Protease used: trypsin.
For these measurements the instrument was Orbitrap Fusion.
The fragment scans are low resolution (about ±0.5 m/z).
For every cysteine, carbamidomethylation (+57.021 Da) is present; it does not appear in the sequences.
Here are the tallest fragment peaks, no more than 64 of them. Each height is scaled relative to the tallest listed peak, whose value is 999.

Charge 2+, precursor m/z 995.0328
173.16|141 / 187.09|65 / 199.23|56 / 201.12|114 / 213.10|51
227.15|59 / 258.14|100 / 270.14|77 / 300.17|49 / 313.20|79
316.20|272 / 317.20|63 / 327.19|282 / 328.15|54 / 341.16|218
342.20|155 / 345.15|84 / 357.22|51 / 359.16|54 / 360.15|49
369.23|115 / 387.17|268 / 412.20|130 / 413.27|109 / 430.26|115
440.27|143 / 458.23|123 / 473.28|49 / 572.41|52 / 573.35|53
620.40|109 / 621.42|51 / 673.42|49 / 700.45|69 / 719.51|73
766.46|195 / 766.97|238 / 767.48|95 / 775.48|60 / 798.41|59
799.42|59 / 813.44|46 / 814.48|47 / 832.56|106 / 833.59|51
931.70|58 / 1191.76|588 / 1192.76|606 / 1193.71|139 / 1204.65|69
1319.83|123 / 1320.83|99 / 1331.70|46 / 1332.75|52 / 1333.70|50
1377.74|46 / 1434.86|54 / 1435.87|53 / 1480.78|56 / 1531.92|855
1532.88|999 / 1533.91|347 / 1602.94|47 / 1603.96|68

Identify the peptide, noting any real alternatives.
SIDAAPDGAPYVIVSLSSVK 0.99

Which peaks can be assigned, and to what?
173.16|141 [a2] / 187.09|65 [?] / 199.23|56 [?] / 201.12|114 [b2] / 213.10|51 [?]
227.15|59 [?] / 258.14|100 [?] / 270.14|77 [?] / 300.17|49 [?] / 313.20|79 [?]
316.20|272 [b3] / 317.20|63 [?] / 327.19|282 [?] / 328.15|54 [?] / 341.16|218 [?]
342.20|155 [?] / 345.15|84 [?] / 357.22|51 [?] / 359.16|54 [a4] / 360.15|49 [?]
369.23|115 [b4-H2O] / 387.17|268 [b4] / 412.20|130 [?] / 413.27|109 [?] / 430.26|115 [a5]
440.27|143 [b5-H2O] / 458.23|123 [b5] / 473.28|49 [?] / 572.41|52 [?] / 573.35|53 [?]
620.40|109 [y6] / 621.42|51 [y6 13C] / 673.42|49 [?] / 700.45|69 [?] / 719.51|73 [y7]
766.46|195 [y15++] / 766.97|238 [?] / 767.48|95 [?] / 775.48|60 [?] / 798.41|59 [b9]
799.42|59 [?] / 813.44|46 [?] / 814.48|47 [y8-H2O] / 832.56|106 [y8] / 833.59|51 [y8 13C]
931.70|58 [y9] / 1191.76|588 [y11] / 1192.76|606 [?] / 1193.71|139 [?] / 1204.65|69 [?]
1319.83|123 [y13] / 1320.83|99 [y13 13C] / 1331.70|46 [?] / 1332.75|52 [?] / 1333.70|50 [?]
1377.74|46 [?] / 1434.86|54 [y14] / 1435.87|53 [y14 13C] / 1480.78|56 [?] / 1531.92|855 [y15]
1532.88|999 [y15 13C] / 1533.91|347 [?] / 1602.94|47 [y16] / 1603.96|68 [?]

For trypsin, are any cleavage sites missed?
Count: 0.